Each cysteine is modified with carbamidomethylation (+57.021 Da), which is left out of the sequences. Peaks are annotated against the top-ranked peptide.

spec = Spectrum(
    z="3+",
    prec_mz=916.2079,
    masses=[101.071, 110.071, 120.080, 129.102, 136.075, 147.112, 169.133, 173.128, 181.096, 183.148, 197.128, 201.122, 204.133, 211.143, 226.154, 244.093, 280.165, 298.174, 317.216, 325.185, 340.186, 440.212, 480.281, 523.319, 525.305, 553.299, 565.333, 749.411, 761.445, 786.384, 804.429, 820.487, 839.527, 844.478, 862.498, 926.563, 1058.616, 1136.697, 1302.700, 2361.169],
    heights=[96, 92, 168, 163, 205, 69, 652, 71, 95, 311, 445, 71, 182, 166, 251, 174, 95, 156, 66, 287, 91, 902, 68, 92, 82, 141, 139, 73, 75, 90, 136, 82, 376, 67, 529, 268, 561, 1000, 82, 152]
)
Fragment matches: 147.112 (y1), 204.133 (y2), 317.216 (y3), 839.527 (y8), 926.563 (y9), 1136.697 (y11), 197.128 (b2), 761.445 (b7), 480.281 (b9^2), 1058.616 (b10), 749.411 (b14^2), 129.102 (y1-18), 169.133 (a2), 173.128 (internal TV-28), 183.148 (internal PI-28), 201.122 (internal TV), 211.143 (internal PI), 226.154 (internal PK), 244.093 (internal QD), 280.165 (internal PTV-18), 298.174 (internal PTV), 325.185 (internal PVQ), 340.186 (internal PIE), 440.212 (internal PVQD), 523.319 (internal PALQL), 565.333 (internal PKPIE), 101.071 (immonium Q)
Proposed sequence: PVPKPIEPTVPVQDLPLSPALQLIGK (confidence 75%); alternatively PVPKPIETPVPVQDLPLSPALQLIGK (confidence 10%)
Two adjacent residues could be the other way round.

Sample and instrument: Proteolysis: trypsin. The measurements were made on Q Exactive. Fragment peaks have been charge-reduced to 1+ wherever their charge could be determined.